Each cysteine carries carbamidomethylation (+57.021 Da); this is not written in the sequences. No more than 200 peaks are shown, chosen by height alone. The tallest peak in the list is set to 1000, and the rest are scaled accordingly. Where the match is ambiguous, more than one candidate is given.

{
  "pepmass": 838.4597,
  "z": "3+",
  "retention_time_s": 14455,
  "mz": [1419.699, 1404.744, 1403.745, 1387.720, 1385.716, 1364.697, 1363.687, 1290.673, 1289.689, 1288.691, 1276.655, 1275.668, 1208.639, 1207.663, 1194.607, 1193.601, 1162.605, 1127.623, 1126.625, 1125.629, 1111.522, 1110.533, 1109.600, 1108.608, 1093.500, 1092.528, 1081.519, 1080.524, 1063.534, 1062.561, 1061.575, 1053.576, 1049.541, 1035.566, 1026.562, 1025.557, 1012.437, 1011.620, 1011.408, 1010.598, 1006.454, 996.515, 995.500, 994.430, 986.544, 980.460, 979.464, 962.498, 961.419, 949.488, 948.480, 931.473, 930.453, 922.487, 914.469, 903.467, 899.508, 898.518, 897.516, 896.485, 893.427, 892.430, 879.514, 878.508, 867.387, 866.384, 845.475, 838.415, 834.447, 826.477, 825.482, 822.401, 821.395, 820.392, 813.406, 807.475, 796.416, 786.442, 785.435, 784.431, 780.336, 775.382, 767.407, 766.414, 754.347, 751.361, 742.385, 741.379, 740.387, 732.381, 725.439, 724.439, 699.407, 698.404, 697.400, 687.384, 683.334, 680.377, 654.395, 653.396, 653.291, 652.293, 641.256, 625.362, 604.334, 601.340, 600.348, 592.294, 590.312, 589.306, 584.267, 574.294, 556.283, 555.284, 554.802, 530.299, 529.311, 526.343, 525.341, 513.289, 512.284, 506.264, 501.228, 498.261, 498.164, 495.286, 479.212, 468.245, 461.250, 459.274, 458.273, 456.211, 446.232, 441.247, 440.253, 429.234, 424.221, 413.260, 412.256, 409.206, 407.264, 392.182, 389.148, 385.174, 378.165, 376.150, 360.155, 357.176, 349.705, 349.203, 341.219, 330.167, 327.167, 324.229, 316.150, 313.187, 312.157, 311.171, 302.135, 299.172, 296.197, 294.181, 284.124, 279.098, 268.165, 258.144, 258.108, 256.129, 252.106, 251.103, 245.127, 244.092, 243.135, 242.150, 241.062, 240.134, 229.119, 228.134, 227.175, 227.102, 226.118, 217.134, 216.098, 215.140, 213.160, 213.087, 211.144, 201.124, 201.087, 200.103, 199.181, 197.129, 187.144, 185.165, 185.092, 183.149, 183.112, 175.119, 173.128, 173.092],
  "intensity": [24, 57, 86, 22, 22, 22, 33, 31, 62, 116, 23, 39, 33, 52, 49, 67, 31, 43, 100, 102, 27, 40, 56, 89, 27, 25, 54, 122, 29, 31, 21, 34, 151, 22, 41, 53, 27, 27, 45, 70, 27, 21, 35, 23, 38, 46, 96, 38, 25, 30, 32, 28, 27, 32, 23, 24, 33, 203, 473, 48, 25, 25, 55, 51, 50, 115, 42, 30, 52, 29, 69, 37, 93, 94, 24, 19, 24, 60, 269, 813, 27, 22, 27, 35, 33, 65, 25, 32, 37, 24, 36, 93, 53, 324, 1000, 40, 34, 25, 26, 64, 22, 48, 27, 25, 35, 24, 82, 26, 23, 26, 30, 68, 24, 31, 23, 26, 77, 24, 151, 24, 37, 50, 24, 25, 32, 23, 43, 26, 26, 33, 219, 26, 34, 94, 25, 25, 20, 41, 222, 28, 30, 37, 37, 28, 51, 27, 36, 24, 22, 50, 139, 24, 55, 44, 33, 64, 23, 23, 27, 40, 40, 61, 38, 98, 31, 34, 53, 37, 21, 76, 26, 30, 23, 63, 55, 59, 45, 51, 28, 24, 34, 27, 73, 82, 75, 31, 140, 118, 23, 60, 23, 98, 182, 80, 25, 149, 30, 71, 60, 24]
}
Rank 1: LVQAIQATAETVYDILSPAAPVSR
ID confidence: confident
Modified residues: none
Formula: C112H185N29O36
Precursor mass error: +1.4 ppm
Share of listed intensity explained: 59%
Bonds covered: 18 of 23
Protein's organism: Homo sapiens
Observed mass: 2512.357 Da
What each peak is:
m/z 697.40: y7
m/z 784.43: y8
m/z 897.52: y9
m/z 698.40: y7 13C
m/z 785.44: y8 13C
m/z 412.26: b4
m/z 458.27: y4
m/z 898.52: y9 13C
m/z 525.34: b5
m/z 341.22: b3
m/z 201.12: TV internal
m/z 1288.69: y12
m/z 1125.63: y11
m/z 1126.63: y11 13C
m/z 197.13: PV internal
m/z 279.10: YD internal
m/z 441.25: y4-NH3
m/z 724.44: b7
m/z 1108.61: b11-H2O
m/z 600.35: y6
m/z 185.17: a2
m/z 529.31: y5
m/z 251.10: YD-CO internal
m/z 213.16: b2
m/z 175.12: y1
m/z 1010.60: y10
m/z 825.48: b8
m/z 313.19: QAI internal
m/z 653.40: b6
m/z 242.15: IQ internal
m/z 1289.69: y12 13C
m/z 173.13: TV-CO internal
m/z 786.44: y8 13C2
m/z 200.10: QA internal
m/z 240.13: PAA internal
m/z 879.51: y9-H2O
m/z 327.17: SPAA internal
m/z 699.41: y7 13C2
m/z 1025.56: b10
m/z 1207.66: b12-H2O
m/z 378.17: VYD internal
m/z 878.51: b9-H2O
m/z 228.13: VQ internal
m/z 349.20: y7++
m/z 229.12: DI internal
m/z 479.21: TVYD internal
m/z 1127.62: y11 13C2
m/z 1026.56: b10 13C
m/z 413.26: b4 13C
m/z 299.17: VQA internal
m/z 284.12: TAE-H2O internal
m/z 392.18: YDI internal
m/z 256.13: SPA internal
m/z 512.28: y5-NH3
m/z 725.44: b7 13C
m/z 459.27: y4 13C
m/z 268.17: APV internal
m/z 183.11: TV-H2O internal
m/z 227.18: IL internal
m/z 767.41: y8-NH3
m/z 302.14: TAE internal
m/z 654.40: b6 13C
m/z 245.13: y2-NH3
m/z 680.38: y7-NH3
m/z 185.09: SP internal
m/z 440.25: y9-H2O++
m/z 429.23: DILS internal
m/z 173.09: AT internal
m/z 330.17: ETV internal
m/z 513.29: y5-NH3 13C
m/z 526.34: b5 13C
m/z 201.09: AE internal
m/z 312.16: ETV-H2O internal
m/z 554.80: y11-NH3++
m/z 199.18: IL-CO internal
m/z 349.71: y7++ 13C
m/z 252.11: YD-CO internal 13C
m/z 807.48: b8-H2O

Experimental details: This one is from Homo sapiens. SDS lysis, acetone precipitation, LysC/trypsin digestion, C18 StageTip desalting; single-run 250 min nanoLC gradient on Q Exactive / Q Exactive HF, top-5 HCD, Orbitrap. Sample conditions: material: cell line; strain: OVCAR5. The proteins underwent trypsin digestion. MS2 fragmentation method: HCD.